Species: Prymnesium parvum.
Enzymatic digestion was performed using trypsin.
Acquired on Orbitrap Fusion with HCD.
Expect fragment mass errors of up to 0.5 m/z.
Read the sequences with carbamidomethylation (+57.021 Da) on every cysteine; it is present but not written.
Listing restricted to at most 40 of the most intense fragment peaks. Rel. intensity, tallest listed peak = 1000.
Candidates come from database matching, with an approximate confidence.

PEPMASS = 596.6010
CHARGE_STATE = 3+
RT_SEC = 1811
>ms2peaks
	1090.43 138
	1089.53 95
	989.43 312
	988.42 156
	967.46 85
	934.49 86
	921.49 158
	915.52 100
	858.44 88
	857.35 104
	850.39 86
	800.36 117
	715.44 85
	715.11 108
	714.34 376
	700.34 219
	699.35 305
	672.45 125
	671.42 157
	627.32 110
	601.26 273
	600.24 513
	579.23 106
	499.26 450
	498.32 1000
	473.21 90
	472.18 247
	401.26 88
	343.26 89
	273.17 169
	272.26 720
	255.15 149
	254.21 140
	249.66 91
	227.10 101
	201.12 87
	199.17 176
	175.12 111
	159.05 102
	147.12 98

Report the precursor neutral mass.
The m/z less the proton mass (1.00728), all multiplied by 3, is 1786.781 Da.

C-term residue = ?
Arginine (R).

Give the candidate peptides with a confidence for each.
- DRAEQVTGGCSEPEPR | 99%

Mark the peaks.
175.12	y1
201.12	y3++
249.66	y4++
254.21	y2-H2O or b2-H2O
255.15	b2-NH3 or y2-NH3
272.26	y2
343.26	b3
401.26	y3
472.18	b4
473.21	b4 iso1
498.32	y4
499.26	y4 iso1
600.24	b5
627.32	y5
699.35	b6
714.34	y6
800.36	b7
857.35	b8 or y7-NH3
988.42	y9
1089.53	y10